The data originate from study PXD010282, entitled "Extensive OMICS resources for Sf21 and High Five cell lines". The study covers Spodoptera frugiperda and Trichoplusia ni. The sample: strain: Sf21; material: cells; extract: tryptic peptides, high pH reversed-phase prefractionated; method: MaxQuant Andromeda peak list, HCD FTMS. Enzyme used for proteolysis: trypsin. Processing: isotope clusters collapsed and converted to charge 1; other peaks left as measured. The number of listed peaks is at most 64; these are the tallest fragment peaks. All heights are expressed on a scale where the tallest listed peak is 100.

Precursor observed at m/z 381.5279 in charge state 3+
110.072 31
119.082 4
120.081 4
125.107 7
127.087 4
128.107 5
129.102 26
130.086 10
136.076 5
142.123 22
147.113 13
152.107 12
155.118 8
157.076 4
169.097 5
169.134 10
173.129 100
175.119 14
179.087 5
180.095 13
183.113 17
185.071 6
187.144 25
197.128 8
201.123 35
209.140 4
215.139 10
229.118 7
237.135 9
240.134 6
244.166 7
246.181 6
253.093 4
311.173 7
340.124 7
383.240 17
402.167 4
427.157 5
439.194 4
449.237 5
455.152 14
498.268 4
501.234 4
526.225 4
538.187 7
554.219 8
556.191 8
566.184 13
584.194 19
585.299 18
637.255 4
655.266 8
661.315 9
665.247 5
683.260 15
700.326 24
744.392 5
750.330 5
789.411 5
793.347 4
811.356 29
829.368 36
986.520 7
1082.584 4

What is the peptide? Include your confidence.
LTVEDSDHVK (prob. 99%)

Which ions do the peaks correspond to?
110.072 = immonium H; 129.102 = y1-H2O; 130.086 = y1-NH3; 147.113 = y1; 187.144 = a2; 197.128 = b2-H2O; 215.139 = b2; 246.181 = y2; 340.124 = internal SDH; 383.240 = y3; 439.194 = internal SDHV; 455.152 = internal DSDH; 498.268 = y4; 585.299 = y5; 700.326 = y6; 811.356 = y7-H2O; 829.368 = y7